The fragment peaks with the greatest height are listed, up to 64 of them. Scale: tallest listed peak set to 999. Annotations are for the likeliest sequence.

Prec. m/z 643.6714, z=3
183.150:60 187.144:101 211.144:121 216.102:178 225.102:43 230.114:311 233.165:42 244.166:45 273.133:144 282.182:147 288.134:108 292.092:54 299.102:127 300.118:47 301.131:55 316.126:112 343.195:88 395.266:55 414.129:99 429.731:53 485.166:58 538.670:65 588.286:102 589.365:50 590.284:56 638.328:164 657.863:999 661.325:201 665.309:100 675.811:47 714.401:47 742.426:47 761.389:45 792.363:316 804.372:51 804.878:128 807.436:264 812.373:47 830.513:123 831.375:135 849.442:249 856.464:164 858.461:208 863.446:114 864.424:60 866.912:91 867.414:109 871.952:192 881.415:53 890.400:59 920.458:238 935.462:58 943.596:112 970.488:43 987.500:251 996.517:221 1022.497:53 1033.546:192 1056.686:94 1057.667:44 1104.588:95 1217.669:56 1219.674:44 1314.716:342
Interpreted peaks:
590.28 → y5
661.33 → y6 +A
792.36 → y7 +M
920.46 → y8 +K
1033.55 → y9 +L
1104.59 → y10 +A
1217.67 → y11 +L
1314.72 → y12 +P
657.86 → y12(2+)
714.40 → y13(2+) +I
807.44 → y15(2+) +DA
871.95 → y16(2+) +E
316.13 → b2 +WE
849.44 → b15(2+)
863.45 → y16-NH3(2+)
288.13 → a2
183.15 → IP-CO internal
211.14 → IP internal
282.18 → AIP internal
395.27 → AIPL internal
Ranked matches:
- WEDAIPLALKMATEQGR 99%
Molecular formula: C85H137N23O26S | Theoretical neutral mass: 1927.9826 Da | Precursor error: +5.1 ppm | Intensity explained: 48% | Bond coverage: 12 of 16 | Neutral mass: 1927.992 Da

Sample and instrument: Sample: Homo sapiens. The sample: material: exosomes (extracellular vesicles) from AML blasts; clinical group: acute myeloid leukemia; method: LC-MS/MS, Q Exactive. The digesting enzyme was trypsin. The technique used to fragment the peptides was HCD.